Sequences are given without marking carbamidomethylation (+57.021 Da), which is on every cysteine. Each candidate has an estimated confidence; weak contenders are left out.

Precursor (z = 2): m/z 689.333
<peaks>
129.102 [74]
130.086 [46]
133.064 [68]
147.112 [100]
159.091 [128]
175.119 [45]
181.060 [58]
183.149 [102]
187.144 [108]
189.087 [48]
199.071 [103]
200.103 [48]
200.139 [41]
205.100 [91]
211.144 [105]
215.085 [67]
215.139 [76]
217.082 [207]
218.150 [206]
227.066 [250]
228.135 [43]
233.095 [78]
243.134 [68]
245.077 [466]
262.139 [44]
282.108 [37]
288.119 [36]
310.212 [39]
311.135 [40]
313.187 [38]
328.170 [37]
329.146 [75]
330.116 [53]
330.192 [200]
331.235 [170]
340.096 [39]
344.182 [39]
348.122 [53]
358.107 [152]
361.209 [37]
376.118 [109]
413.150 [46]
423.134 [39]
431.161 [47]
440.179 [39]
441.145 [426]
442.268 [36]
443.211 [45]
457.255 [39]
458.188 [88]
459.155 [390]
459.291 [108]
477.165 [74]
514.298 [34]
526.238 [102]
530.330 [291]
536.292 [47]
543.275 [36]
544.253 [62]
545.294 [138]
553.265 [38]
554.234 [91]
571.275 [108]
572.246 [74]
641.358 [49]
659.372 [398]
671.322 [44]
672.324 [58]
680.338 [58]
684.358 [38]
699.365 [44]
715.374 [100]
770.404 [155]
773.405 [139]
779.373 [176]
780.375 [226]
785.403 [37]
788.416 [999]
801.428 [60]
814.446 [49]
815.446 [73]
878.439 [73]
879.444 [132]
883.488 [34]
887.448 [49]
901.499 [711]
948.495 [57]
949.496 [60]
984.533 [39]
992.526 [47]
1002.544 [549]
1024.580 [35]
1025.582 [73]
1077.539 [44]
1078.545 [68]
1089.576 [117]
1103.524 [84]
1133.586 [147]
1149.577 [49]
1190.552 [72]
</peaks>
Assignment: EDMTLEEAQIAK (very high)
Mods: none | Cleavages seen: 10 of 11 | Protein match: Cyclopropane mycolic acid synthase MmaA2 (mmaA2, Q79FX6) | Observed mass: 1376.651 Da
Peak identities:
* 788.416 = y7
* 901.499 = y8
* 1002.544 = y9
* 245.077 = b2
* 659.372 = y6
* 459.155 = b4-H2O
* 530.330 = y5
* 227.066 = b2-H2O
* 217.082 = a2
* 218.150 = y2
* 330.192 = y6++
* 331.235 = y3
* 770.404 = y7-H2O
* 358.107 = b3-H2O
* 1133.586 = y10
* 376.118 = b3
* 187.144 = int. TL-CO
* 459.291 = y4
* 147.112 = y1
* 205.100 = int. MT-CO
* 458.188 = int. EEAQ
* 233.095 = int. MT
* 215.139 = int. TL
* 329.146 = int. EAQ
* 129.102 = y1-H2O
* 477.165 = b4
* 243.134 = int. LE
* 215.085 = int. MT-H2O
* 348.122 = a3
* 641.358 = y6-H2O
* 200.103 = int. AQ
* 130.086 = y1-NH3
* 443.211 = int. LEEA
* 200.139 = y2-H2O
* 311.135 = int. EAQ-H2O
* 344.182 = int. TLE
* 984.533 = y9-H2O
* 313.187 = int. AQI
* 442.268 = y4-NH3
* 883.488 = y8-H2O

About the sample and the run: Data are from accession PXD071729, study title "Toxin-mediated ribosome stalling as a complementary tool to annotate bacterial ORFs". Derived from Mycobacterium tuberculosis H37Rv. Proteolytic enzyme: trypsin. Note that the instrument was Orbitrap Eclipse.